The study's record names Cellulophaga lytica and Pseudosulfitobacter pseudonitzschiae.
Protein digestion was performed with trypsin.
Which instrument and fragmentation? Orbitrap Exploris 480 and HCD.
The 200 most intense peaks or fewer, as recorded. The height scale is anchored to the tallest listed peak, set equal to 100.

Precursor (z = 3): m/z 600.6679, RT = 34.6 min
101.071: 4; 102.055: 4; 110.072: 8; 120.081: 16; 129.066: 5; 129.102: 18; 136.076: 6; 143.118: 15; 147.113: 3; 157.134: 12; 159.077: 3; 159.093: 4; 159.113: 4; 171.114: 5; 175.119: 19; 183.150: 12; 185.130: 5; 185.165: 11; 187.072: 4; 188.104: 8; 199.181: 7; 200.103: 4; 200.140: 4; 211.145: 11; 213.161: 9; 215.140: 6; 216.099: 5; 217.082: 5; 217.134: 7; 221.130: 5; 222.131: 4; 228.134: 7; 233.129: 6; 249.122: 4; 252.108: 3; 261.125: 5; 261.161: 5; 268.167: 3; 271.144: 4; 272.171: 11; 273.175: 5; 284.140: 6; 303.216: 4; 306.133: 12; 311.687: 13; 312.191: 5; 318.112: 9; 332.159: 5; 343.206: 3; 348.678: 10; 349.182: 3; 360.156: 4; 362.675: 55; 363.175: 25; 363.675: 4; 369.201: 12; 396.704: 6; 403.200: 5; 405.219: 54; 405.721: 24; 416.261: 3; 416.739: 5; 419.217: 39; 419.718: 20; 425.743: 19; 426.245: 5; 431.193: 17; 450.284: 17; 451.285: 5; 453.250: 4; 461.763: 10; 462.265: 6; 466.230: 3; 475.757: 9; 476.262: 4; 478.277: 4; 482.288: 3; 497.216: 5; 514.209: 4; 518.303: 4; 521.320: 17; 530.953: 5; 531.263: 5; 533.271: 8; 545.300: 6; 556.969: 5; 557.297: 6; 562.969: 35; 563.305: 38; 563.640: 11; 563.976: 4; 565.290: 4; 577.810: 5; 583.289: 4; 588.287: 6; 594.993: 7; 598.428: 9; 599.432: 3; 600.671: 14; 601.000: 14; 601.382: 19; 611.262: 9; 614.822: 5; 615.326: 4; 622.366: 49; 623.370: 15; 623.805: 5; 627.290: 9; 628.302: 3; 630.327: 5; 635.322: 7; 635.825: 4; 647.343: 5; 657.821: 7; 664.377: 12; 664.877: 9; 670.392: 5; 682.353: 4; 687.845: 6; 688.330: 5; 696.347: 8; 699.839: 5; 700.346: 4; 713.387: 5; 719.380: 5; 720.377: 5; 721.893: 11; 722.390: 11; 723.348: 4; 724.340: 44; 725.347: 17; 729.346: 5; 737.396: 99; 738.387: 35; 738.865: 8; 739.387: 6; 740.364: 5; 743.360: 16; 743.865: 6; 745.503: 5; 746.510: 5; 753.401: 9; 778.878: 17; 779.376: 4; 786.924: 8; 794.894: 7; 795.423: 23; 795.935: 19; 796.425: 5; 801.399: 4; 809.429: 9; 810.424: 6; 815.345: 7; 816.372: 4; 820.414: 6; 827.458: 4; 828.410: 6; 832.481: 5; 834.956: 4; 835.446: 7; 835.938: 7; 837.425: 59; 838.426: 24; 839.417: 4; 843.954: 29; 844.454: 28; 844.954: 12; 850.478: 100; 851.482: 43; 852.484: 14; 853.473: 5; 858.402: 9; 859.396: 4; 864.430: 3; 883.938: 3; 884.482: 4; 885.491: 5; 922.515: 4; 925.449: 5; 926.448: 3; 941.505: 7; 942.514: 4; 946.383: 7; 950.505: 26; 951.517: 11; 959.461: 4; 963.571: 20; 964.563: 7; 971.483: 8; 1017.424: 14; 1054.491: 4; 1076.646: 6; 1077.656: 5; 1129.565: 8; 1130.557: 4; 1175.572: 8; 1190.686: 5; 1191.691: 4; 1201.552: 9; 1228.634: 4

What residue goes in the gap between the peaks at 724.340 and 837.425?
It works out to 113.085, which fits leucine or isoleucine (L/I) (residue mass 113.084).

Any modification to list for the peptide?
None to report.

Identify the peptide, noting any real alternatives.
LPFDHNLIIDTAFKR (99%)

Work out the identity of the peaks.
110.072 (H immonium), 120.081 (F immonium), 175.119 (y1+), 183.150 (a2+), 211.145 (b2+), 217.082 (int. DT), 217.134 (y3-NH3++), 252.108 (int. HN), 261.161 (y4++), 303.216 (y2+), 311.687 (y5++), 312.191 (y5++ isotope), 360.156 (int. PFD), 362.675 (b6++), 363.175 (b6++ isotope), 363.675 (b6++ 2nd isotope), 369.201 (y6++), 416.739 (y7-H2O++), 419.217 (b7++), 419.718 (b7++ isotope), 425.743 (y7++), 426.245 (y7++ isotope), 450.284 (y3+), 451.285 (y3+ isotope), 475.757 (b8++), 476.262 (b8++ isotope), 478.277 (int. HNLI), 482.288 (y8++), 497.216 (int. PFDH), 521.320 (y4+), 562.969 (y14+++), 563.305 (y14+++ isotope), 563.640 (y14+++ 2nd isotope), 563.976 (y14+++ 3rd isotope), 594.993 (parent-NH3+++), 611.262 (int. PFDHN), 622.366 (y5+), 623.370 (y5+ isotope), 664.377 (y11++), 664.877 (y11++ isotope), 696.347 (a6+), 713.387 (y12-NH3++), 719.380 (y6-H2O+), 720.377 (y6-NH3+), 721.893 (y12++), 722.390 (y12++ isotope), 724.340 (b6+), 725.347 (b6+ isotope), 737.396 (y6+), 795.423 (y13++), 809.429 (a7+), 834.956 (y14-H2O++), 835.446 (y14-NH3++), 837.425 (b7+), 838.426 (b7+ isotope), 843.954 (y14++), 844.454 (y14++ isotope), 844.954 (y14++ 2nd isotope), 850.478 (y7+), 851.482 (y7+ isotope), 852.484 (y7+ 2nd isotope), 922.515 (a8+), 950.505 (b8+), 963.571 (y8+), 1076.646 (y9+), 1077.656 (y9+ isotope), 1190.686 (y10+), 1191.691 (y10+ isotope)
Another precursor seems to contribute: GLGEMIFEDYETNRK [z=3] - 147.113 (y1+), 171.114 (b2+), 228.134 (b3+), 518.303 (y4+), 647.343 (y5+), 1201.552 (y9+)